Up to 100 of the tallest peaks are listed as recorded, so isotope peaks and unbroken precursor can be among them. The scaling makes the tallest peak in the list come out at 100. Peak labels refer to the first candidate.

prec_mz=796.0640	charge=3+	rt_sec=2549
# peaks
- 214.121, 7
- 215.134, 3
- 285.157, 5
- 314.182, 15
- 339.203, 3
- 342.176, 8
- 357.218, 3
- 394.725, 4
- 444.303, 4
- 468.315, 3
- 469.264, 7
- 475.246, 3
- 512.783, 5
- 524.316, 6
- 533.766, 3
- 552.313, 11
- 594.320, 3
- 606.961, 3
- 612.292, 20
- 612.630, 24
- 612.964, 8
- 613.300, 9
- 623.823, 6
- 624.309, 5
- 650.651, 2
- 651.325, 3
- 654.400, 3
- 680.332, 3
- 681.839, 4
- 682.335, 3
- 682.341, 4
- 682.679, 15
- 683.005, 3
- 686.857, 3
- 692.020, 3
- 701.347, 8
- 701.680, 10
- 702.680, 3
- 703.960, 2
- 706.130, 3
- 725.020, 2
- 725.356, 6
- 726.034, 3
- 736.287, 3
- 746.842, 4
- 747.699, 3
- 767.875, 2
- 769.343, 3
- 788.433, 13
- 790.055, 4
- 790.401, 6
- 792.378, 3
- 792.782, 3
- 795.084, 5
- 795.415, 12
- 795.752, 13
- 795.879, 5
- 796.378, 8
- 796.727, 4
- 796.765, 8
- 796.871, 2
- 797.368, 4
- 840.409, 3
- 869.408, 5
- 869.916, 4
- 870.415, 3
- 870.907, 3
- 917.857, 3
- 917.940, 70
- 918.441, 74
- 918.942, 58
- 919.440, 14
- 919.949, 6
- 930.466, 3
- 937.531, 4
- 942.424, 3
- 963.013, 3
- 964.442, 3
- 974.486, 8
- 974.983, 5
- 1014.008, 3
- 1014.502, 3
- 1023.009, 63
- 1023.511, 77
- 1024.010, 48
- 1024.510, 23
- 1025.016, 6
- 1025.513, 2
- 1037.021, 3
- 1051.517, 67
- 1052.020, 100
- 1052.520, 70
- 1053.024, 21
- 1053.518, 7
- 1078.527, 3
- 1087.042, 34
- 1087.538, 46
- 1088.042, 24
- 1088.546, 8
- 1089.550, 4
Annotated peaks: 444.303 y(3); 788.433 y(6); 394.725 y(6)²⁺; 533.766 y(8)²⁺; 869.408 y(13)²⁺; 917.940 y(14)²⁺; 974.486 y(15)²⁺; 1023.009 y(16)²⁺; 1051.517 y(17)²⁺; 1087.042 y(18)²⁺; 214.121 b(3); 285.157 b(4); 342.176 b(5); 552.313 b(7); 1014.008 y(16)-H2O²⁺; 1078.527 y(18)-NH3²⁺; 314.182 a(5); 524.316 a(7); 790.055 prec-H2O³⁺; 790.401 prec-NH3³⁺; 339.203 int(AGPL); 869.916 y(13)²⁺ iso1; 870.415 y(13)²⁺ iso2; 918.441 y(14)²⁺ iso1; 918.942 y(14)²⁺ iso2; 919.440 y(14)²⁺ iso3; 974.983 y(15)²⁺ iso1; 1014.502 y(16)-H2O²⁺ iso1; 1023.511 y(16)²⁺ iso1; 1024.010 y(16)²⁺ iso2; 1024.510 y(16)²⁺ iso3; 1052.020 y(17)²⁺ iso1; 1052.520 y(17)²⁺ iso2; 1053.024 y(17)²⁺ iso3; 1087.538 y(18)²⁺ iso1; 1088.042 y(18)²⁺ iso2; 1088.546 y(18)²⁺ iso3
Candidates, best first:
1. GGVAGPLPFVFYDYDQTDLRR	firm
Mods: none
Molecular formula: C110H160N28O32
Calculated mass: 2385.1753 Da
Precursor mass error: -2.2 ppm
Matched intensity: 74%
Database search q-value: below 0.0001
Observed mass: 2385.170 Da

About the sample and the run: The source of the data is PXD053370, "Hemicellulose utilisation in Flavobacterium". Species: Flavobacterium sp. F52. Conditions of this sample: strain: DSM2064 (UW101); material: whole cells; medium: minimal A medium with xyloglucan. Proteolysis was carried out with trypsin. The mass spectrometer was Orbitrap Fusion.